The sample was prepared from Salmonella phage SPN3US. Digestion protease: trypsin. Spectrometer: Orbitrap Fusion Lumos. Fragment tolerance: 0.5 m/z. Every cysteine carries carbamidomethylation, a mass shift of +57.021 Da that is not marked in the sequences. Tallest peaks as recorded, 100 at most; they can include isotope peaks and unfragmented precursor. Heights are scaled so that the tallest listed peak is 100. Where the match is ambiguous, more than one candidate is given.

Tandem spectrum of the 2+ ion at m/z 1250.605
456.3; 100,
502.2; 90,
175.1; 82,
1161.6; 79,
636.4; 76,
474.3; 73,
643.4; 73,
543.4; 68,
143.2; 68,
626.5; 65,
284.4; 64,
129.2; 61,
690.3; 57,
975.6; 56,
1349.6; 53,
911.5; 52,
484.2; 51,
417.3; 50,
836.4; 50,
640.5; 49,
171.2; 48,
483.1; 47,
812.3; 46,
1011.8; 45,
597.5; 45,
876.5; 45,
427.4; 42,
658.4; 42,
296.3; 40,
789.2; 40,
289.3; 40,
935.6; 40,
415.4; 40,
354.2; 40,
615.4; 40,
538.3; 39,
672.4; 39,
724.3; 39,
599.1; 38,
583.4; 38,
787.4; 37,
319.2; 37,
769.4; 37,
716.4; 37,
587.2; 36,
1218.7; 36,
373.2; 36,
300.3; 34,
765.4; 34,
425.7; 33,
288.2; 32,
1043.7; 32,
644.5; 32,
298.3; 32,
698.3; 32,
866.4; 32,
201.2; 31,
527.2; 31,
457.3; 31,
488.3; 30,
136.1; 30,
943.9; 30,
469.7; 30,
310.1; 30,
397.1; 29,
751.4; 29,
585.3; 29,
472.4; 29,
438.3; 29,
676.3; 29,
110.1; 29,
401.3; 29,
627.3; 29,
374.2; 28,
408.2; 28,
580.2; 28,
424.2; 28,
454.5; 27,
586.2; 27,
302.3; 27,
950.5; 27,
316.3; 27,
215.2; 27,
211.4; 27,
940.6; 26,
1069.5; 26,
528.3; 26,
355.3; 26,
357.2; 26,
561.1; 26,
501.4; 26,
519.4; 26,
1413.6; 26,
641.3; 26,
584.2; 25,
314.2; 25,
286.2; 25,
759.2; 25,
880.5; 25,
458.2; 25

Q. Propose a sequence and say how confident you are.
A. GIEDSLTADGKPLLDVWM[+15.9949]SHGDK
Confidence in the match: firm

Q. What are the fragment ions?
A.
* 110.1 = immonium H
* 129.2 = y1-H2O
* 143.2 = a2
* 171.2 = b2
* 300.3 = b3
* 302.3 = y3-NH3
* 319.2 = y3
* 397.1 = b4-H2O
* 438.3 = y4-H2O
* 456.3 = y4
* 457.3 = y4 13C
* 502.2 = b5
* 543.4 = y5
* 615.4 = b6
* 690.3 = y6
* 716.4 = b7
* 787.4 = b8
* 876.5 = y7
* 975.6 = y8
* 1043.7 = y19(2+)
* 1413.6 = y12

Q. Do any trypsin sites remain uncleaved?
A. Zero.

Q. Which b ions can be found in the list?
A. b2, b3, b5, b6, b7 and b8.

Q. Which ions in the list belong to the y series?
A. y3, y4, y5, y6, y7, y8, y12 and y19.